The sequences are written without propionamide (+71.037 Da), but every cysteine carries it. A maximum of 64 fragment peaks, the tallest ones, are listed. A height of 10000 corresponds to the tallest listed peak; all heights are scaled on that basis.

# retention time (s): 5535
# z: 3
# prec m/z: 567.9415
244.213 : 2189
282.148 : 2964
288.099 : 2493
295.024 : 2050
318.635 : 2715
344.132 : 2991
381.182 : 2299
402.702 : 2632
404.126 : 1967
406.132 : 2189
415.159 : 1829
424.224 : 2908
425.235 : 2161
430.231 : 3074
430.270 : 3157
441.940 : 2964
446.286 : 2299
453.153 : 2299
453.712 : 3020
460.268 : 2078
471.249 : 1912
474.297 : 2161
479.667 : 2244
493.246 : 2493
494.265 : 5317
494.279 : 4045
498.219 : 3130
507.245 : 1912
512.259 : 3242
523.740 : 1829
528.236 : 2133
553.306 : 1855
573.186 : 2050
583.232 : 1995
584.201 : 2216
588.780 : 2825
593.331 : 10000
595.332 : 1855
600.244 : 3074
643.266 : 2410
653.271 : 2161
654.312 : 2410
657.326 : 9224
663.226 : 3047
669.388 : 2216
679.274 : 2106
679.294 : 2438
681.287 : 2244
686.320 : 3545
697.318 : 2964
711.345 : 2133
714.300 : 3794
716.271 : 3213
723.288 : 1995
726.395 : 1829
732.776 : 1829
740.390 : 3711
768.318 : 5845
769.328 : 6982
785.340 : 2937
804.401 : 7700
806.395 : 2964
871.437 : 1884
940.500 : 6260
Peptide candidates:
1. NNDALDAALFYLSM[Oxidation]K (confident, 99%)
Modifications: oxidation on M14
Chemical formula: C75H116N18O25S
Monoisotopic mass: 1700.8080 Da
Explained intensity: 30%
Bond coverage: 9 of 14
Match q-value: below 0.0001
Precursor neutral mass: 1700.803 Da
Residues whose order the peaks leave open: N1-A4, S13-K15
Peak annotations:
593.33 → y5-CH4SO
657.33 → y5
804.40 → y6
768.32 → b8-NH3
494.27 → y4
714.30 → b7
785.34 → b8
424.22 → internal LFY
402.70 → y6 2+
643.27 → b6
381.18 → y3
528.24 → b5
415.16 → b4

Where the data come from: Species of origin: Homo sapiens. Sample details: material: cerebral cortex; clinical group: chronic traumatic encephalopathy; extract: sarkosyl-insoluble fraction. The protease used was trypsin. Spectra were acquired on timsTOF Pro.